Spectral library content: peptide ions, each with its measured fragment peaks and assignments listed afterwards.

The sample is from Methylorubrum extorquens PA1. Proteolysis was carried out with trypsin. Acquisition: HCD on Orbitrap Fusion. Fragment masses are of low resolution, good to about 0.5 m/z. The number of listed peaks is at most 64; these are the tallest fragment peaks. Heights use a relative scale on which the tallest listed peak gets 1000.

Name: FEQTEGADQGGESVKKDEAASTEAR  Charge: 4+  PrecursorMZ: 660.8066
120.15,389 Imm-F
129.13,253
175.11,85 y1
186.14,94
187.15,75
212.20,69
227.98,70
242.23,113
244.11,103
246.19,113 y2
249.10,388 a2
277.19,362 b2
282.08,78 y5²⁺
309.41,63
476.48,107 y4
563.47,95 y5
582.65,432
583.57,184
587.62,407
588.79,115
603.90,70
604.54,100
607.04,128
617.47,78
618.28,109 b5-NH3
621.25,67
627.15,310
634.58,93
635.43,90
639.24,77
648.13,71
652.29,162
656.58,82 precursor-H2O⁴⁺
664.25,121
669.72,664 b19³⁺ or y20³⁺
670.68,77
687.61,64
700.67,73
705.50,67 y7
706.62,292
712.57,119 y21³⁺
740.31,140
746.39,457 y22³⁺ or b7-NH3
747.27,79
777.05,162
783.25,1000
784.18,137
789.71,274 y15²⁺
791.60,79
792.64,72
818.24,522 y16²⁺
826.60,90
830.52,69
832.11,82 y24³⁺
873.42,126
882.47,149
930.77,66
939.85,155 y18²⁺
940.76,76
1003.95,191 b19²⁺ or y20²⁺
1068.46,79
1078.65,191
1079.64,134
1080.70,79
Confidence: secure, 99%

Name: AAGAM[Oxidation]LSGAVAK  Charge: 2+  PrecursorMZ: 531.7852
115.06,174 a2
129.17,610 y1-H2O
130.19,257
133.04,165
143.09,344 b2
147.10,364 y1
157.06,180
159.03,164
175.09,199
191.19,139
200.17,691 b3 or y2-H2O
218.16,330 y2
220.10,261
226.08,162
243.11,208 a4
244.26,148
248.16,313
261.13,156
271.21,142 b4
276.23,192
331.06,151
360.15,142
364.79,205
376.23,159
387.99,289
392.21,241
396.91,684 y8²⁺
401.35,302
415.94,152
428.90,305
432.51,266
441.81,137
445.26,252 y5
448.55,174
456.19,139
460.73,337 y10²⁺
465.33,165
467.40,138
469.36,191
480.39,220
482.31,242
486.15,342
490.74,198
491.65,177
496.41,204 y11²⁺
499.97,475
501.36,230
503.44,187
504.21,175
510.00,173
513.81,138
522.79,472 precursor-H2O²⁺
524.04,260
623.54,174
628.12,148
645.47,1000 y7
646.50,285 y7 M+1
647.49,151
665.12,135
668.43,376
669.31,133
700.50,422
792.70,466
815.44,179
Confidence: secure, 99%